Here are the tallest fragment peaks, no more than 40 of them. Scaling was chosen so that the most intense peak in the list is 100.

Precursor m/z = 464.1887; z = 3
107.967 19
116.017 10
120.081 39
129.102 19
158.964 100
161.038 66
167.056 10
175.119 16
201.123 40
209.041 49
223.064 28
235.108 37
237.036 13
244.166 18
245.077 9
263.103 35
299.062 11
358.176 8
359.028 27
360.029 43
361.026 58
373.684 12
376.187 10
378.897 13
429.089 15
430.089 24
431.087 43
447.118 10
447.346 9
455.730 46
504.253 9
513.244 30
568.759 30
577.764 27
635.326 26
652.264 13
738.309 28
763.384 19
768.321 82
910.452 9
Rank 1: SC[+45.9877]EDFQNW[+31.9898]KR (confidence 40%)
Assigned peaks:
* 120.08 = F immonium
* 175.12 = y1
* 209.04 = a2
* 237.04 = b2
* 373.68 = y5-NH3++
* 455.73 = y6++
* 504.25 = y3-NH3
* 513.24 = y7++
* 568.76 = y8-H2O++
* 577.76 = y8++
* 635.33 = y4
* 652.26 = y9++
* 763.38 = y5
* 910.45 = y6

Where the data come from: Sample species: Homo sapiens. Experimental condition: strain: HEK293T; material: cells; extract: GST-linear TUBE pulldown, in-gel tryptic digest. The proteins had been digested by trypsin. MS/MS on Q Exactive, fragmentation by HCD.